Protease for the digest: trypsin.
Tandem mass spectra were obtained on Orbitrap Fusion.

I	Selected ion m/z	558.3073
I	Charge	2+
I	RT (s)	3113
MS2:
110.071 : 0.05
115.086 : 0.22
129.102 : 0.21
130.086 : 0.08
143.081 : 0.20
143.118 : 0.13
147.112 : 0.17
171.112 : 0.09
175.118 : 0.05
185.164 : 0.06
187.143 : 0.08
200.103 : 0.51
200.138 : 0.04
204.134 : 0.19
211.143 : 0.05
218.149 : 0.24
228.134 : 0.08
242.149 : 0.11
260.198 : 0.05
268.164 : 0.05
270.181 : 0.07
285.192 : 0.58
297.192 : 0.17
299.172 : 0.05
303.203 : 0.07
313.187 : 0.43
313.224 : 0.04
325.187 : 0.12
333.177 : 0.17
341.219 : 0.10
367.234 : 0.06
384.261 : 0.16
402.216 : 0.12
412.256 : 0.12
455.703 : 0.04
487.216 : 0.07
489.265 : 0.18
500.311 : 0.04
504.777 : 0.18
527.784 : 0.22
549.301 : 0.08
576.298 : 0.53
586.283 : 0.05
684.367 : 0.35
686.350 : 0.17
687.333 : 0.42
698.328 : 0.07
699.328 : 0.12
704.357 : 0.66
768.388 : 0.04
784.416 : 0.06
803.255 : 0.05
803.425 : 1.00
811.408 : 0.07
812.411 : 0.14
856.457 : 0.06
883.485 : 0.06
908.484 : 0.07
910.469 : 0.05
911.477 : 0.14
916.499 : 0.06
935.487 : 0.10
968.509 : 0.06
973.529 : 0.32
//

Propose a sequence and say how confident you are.
AAGLVQSGVDAK
Probability: 0.99
Competing matches: none in contention

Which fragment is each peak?
* 115.086 = a(2)
* 129.102 = y(1)-H2O
* 130.086 = y(1)-NH3
* 143.081 = b(2)
* 143.118 = internal GL-CO
* 147.112 = y(1)
* 171.112 = internal GL
* 200.103 = b(3)
* 200.138 = y(2)-H2O
* 218.149 = y(2)
* 228.134 = internal VQ
* 242.149 = internal AGL
* 270.181 = internal GLV
* 285.192 = a(4)
* 313.187 = b(4)
* 333.177 = y(3)
* 341.219 = internal LVQ
* 384.261 = a(5)
* 402.216 = y(8)²⁺
* 412.256 = b(5)
* 489.265 = y(5)
* 549.301 = precursor-H2O²⁺
* 576.298 = y(6)
* 684.367 = b(8)
* 686.350 = y(7)-H2O
* 687.333 = y(7)-NH3
* 704.357 = y(7)
* 803.425 = y(8)
* 973.529 = y(10)

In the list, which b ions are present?
b2, b3, b4, b5 and b8.